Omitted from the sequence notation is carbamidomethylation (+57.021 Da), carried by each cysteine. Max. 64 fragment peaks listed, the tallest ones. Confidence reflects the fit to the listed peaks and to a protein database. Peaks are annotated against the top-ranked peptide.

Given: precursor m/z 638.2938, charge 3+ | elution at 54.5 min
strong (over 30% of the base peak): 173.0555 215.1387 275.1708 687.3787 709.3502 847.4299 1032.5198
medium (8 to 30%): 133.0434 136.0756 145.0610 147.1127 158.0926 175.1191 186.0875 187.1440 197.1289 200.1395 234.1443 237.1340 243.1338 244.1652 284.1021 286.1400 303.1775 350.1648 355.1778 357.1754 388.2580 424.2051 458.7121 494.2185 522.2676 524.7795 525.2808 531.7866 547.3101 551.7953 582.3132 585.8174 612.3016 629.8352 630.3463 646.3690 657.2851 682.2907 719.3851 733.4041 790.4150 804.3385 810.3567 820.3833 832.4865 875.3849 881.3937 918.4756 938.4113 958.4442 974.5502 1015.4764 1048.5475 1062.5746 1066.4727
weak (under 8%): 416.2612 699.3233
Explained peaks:
147.1127  y1+
234.1443  y2+
612.3016  y5+
709.3502  y6+
355.1778  y6++
494.2185  b4+
657.2851  b5+
804.3385  b6+
875.3849  b7+
820.3833  y7-NH3+
133.0434  a1+
136.0756  imm(Y)
Top hit: CPHVYFASNQPSYQSK, confident
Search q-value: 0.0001; Observed mass: 1911.860 Da
Further peaks fit a co-eluting peptide: IENAGGSVMIQR [z=2] - y1+ 175.1191, b2+ 243.1338, y2+ 303.1775, b3+ 357.1754, y3+ 416.2612, y5+ 646.3690, y6+ 733.4041, y9+ 918.4756, y10+ 1032.5198

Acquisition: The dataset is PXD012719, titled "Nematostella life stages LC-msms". The sample under study is from Nematostella vectensis. Proteolytic enzyme: trypsin. Instrument = Q Exactive; fragmentation = HCD.